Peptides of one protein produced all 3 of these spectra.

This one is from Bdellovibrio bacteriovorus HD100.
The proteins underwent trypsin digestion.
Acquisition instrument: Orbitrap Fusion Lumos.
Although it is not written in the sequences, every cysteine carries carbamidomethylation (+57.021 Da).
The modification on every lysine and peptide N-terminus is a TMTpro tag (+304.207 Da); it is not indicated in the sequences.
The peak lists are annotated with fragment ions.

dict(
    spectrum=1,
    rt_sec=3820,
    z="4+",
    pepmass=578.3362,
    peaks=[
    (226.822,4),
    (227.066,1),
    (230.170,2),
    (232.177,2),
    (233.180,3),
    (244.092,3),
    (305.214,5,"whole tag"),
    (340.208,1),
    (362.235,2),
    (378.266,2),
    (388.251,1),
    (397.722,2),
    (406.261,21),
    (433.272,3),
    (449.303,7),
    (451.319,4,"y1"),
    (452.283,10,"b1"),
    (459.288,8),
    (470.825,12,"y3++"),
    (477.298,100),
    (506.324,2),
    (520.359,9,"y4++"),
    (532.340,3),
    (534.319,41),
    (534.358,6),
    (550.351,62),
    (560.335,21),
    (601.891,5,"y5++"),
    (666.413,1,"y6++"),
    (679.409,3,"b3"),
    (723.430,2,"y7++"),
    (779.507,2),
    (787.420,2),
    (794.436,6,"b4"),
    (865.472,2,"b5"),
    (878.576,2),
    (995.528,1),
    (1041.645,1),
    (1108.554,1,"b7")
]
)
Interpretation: FVQDANEYVGKK
Conf.: 0.99
Competing matches: nothing close

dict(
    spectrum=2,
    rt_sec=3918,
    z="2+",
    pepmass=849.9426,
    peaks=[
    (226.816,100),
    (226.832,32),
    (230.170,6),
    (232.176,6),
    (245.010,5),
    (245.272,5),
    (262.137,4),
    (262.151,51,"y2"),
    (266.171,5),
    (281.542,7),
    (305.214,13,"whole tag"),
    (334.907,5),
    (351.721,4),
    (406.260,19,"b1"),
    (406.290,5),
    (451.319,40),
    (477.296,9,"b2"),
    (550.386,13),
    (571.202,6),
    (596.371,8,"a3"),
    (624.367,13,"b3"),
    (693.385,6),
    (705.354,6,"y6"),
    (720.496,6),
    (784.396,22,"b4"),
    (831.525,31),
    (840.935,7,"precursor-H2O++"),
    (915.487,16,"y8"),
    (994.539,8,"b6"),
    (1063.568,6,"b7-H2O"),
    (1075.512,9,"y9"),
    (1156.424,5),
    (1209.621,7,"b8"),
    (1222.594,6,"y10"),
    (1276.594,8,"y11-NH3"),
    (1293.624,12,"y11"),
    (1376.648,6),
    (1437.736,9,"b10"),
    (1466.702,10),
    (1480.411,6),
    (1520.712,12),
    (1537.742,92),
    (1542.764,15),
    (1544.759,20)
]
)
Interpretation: TAFCPISQIDSR
Conf.: 0.99
Competing matches: nothing close

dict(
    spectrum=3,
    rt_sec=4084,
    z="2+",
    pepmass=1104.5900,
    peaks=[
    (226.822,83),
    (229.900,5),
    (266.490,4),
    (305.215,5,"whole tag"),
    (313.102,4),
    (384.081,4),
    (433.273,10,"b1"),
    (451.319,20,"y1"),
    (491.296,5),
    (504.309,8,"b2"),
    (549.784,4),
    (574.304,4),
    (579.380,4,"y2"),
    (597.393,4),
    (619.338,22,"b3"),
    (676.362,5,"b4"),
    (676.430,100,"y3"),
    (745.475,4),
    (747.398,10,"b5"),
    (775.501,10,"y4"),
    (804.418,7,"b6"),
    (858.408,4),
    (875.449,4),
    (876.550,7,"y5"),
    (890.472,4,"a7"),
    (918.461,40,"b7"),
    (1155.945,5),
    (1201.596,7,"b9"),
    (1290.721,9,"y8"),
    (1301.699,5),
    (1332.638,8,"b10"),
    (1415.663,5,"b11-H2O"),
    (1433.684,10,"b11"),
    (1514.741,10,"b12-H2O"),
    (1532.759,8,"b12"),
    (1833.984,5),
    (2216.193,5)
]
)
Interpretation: QADGAGNPWMTVPQK
Conf.: 0.99
Competing matches: nothing close

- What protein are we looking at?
  30S ribosomal protein S1 (B9G79_12765, A0A1Z3NA98).

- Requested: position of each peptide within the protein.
  TAFCPISQIDSR (142-153), FVQDANEYVGKK (154-165), QADGAGNPWMTVPQK (278-292).

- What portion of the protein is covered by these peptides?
  Residues covered: 39; residues in the protein: 398; coverage: 10%.